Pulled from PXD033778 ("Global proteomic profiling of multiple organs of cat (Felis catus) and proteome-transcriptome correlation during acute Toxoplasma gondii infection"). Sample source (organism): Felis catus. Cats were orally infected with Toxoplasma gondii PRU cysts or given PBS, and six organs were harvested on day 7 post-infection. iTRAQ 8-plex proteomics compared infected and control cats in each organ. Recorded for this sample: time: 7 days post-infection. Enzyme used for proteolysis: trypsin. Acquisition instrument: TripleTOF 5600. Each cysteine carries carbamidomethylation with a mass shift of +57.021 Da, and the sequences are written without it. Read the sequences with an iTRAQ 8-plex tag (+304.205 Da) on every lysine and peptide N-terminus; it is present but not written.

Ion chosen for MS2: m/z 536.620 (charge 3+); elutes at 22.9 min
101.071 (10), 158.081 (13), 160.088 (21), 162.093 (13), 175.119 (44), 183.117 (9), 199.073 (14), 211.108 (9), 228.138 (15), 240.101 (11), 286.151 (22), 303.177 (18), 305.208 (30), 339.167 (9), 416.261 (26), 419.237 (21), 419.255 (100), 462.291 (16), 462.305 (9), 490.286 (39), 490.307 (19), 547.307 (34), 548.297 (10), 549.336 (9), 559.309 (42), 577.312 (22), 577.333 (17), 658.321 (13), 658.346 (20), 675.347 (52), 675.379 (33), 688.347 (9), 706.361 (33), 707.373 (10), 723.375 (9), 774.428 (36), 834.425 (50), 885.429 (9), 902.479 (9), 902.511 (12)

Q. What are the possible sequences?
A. NASEQVQMLQR
Conf.: 99%

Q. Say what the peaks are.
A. y1 at 175.12, y2 at 303.18, y3 at 416.26, y4 at 547.31, y6 at 774.43, y7 at 902.48, b1 at 419.26, b2 at 490.29, b3 at 577.33, b4 at 706.36, b5 at 834.43, y2-NH3 at 286.15, y5-NH3 at 658.35, b3-H2O at 559.31, b4-H2O at 688.35, a2 at 462.29, a3 at 549.34, immonium Q at 101.07